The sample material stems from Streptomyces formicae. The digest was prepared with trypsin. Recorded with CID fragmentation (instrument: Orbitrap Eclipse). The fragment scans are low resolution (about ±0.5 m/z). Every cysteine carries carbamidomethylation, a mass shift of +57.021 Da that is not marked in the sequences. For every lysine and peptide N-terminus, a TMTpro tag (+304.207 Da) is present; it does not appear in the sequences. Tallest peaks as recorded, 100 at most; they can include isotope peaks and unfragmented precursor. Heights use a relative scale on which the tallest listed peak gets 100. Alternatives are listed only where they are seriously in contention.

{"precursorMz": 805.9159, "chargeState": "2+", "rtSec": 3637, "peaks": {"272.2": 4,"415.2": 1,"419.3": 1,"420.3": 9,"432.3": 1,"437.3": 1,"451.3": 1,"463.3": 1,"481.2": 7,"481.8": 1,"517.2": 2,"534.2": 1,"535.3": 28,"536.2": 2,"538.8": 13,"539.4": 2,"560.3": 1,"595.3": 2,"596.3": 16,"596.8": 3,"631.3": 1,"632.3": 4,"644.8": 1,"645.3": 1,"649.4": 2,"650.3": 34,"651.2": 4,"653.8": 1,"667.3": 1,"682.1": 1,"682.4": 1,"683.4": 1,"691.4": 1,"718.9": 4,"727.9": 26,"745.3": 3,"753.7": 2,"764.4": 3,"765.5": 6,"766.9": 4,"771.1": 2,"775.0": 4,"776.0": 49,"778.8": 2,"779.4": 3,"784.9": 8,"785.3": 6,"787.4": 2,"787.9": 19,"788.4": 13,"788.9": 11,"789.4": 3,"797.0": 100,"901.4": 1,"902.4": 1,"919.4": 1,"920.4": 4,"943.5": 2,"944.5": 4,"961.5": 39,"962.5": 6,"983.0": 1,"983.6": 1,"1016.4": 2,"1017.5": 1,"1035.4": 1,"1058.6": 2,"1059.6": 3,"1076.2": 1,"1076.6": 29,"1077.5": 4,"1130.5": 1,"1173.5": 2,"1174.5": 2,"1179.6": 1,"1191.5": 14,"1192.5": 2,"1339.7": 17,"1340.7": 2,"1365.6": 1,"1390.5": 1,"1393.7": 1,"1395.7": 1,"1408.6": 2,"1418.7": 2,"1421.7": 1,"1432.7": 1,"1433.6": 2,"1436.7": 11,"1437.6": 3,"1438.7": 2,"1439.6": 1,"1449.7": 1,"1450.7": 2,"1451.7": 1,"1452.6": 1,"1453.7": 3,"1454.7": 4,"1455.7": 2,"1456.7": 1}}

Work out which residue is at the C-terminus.
Arginine (R)

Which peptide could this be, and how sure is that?
DDDRPLYWAR (98%)

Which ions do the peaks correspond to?
797.0 is p-H2O^2; 961.5 is y(7); 650.3 is b(3); 1076.6 is y(8); 535.3 is b(2); 596.3 is y(9)^2; 1191.5 is y(9); 538.8 is y(8)^2; 788.4 is b(4)-H2O or y(6)-NH3; 1436.7 is b(9); 420.3 is b(1); 481.2 is y(7)^2; 962.5 is y(7) isotope; 1077.5 is y(8) isotope; 944.5 is y(7)-NH3; 632.3 is b(3)-H2O; 718.9 is b(9)^2; 651.2 is b(3) isotope; 1437.6 is b(9) isotope; 1059.6 is y(8)-NH3; 1192.5 is y(9) isotope; 1058.6 is y(8)-H2O; 787.4 is y(6)-H2O; 943.5 is y(7)-H2O; 536.2 is b(2) isotope

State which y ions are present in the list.
y7, y8 and y9.

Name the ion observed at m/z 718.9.
m/z 718.9 is b(9)^2: the first 9 residues (DDDRPLYWA), charge 2+.

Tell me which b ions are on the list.
b1, b2, b3 and b9.

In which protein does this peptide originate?
Putative secreted protein (KY5_2480, A0A291Q7H2), residues 106 to 115.